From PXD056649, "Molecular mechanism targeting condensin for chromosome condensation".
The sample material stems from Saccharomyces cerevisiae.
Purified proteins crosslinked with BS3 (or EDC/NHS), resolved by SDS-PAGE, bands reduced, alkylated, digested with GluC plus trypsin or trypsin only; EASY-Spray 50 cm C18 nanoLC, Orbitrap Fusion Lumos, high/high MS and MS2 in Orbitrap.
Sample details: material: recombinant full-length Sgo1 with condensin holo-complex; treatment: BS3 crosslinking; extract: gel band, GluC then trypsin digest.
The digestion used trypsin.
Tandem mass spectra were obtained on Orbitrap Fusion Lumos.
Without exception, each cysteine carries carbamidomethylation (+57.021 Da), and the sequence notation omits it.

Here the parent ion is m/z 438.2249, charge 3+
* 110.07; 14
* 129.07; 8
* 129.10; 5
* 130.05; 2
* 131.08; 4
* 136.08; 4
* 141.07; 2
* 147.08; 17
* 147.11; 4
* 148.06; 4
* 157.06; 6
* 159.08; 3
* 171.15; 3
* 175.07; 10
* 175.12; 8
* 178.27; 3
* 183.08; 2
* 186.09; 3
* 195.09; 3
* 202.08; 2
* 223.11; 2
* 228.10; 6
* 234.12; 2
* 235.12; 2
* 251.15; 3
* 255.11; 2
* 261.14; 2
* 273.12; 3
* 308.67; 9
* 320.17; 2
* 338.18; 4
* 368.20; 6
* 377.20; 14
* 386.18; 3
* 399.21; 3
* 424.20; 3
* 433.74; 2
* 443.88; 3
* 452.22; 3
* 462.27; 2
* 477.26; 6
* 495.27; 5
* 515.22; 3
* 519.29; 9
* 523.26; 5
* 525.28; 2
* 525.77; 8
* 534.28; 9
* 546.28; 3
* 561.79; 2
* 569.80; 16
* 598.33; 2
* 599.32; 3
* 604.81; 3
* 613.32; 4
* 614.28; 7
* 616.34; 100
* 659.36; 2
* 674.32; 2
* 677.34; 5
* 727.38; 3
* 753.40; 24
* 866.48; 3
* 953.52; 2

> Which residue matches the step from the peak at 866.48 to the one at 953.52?
A residue mass of 87.03, that of serine (S), matches the observed gap of 87.04.

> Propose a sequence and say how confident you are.
SSANSLHPGSSLR
Assignment confidence: secure, 99%
Could also be: -

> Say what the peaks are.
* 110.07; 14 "H immonium"
* 129.07; 8 "unknown"
* 129.10; 5 "unknown"
* 130.05; 2 "unknown"
* 131.08; 4 "int. SA-CO"
* 136.08; 4 "unknown"
* 141.07; 2 "int. SA-H2O"
* 147.08; 17 "a2"
* 147.11; 4 "unknown"
* 148.06; 4 "unknown"
* 157.06; 6 "b2-H2O"
* 159.08; 3 "int. SA"
* 171.15; 3 "unknown"
* 175.07; 10 "b2"
* 175.12; 8 "y1"
* 178.27; 3 "unknown"
* 183.08; 2 "unknown"
* 186.09; 3 "int. AN"
* 195.09; 3 "unknown"
* 202.08; 2 "int. NS"
* 223.11; 2 "unknown"
* 228.10; 6 "b3-H2O"
* 234.12; 2 "unknown"
* 235.12; 2 "int. HP"
* 251.15; 3 "int. LH"
* 255.11; 2 "int. SAN-H2O"
* 261.14; 2 "unknown"
* 273.12; 3 "int. SAN"
* 308.67; 9 "y6++"
* 320.17; 2 "int. SLH-H2O"
* 338.18; 4 "int. SLH"
* 368.20; 6 "y7-H2O++"
* 377.20; 14 "y7++"
* 386.18; 3 "unknown"
* 399.21; 3 "unknown"
* 424.20; 3 "unknown"
* 433.74; 2 "y8++"
* 443.88; 3 "unknown"
* 452.22; 3 "int. NSLH"
* 462.27; 2 "y4"
* 477.26; 6 "y9++"
* 495.27; 5 "unknown"
* 515.22; 3 "unknown"
* 519.29; 9 "y5"
* 523.26; 5 "unknown"
* 525.28; 2 "y10-H2O++"
* 525.77; 8 "y10-NH3++"
* 534.28; 9 "y10++"
* 546.28; 3 "unknown"
* 561.79; 2 "unknown"
* 569.80; 16 "y11++"
* 598.33; 2 "y6-H2O"
* 599.32; 3 "y6-NH3"
* 604.81; 3 "y12-NH3++"
* 613.32; 4 "y12++"
* 614.28; 7 "unknown"
* 616.34; 100 "y6"
* 659.36; 2 "unknown"
* 674.32; 2 "unknown"
* 677.34; 5 "unknown"
* 727.38; 3 "unknown"
* 753.40; 24 "y7"
* 866.48; 3 "y8"
* 953.52; 2 "y9"

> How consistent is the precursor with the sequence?
The mass error is -0.2 ppm, as the calculated m/z is 438.2250.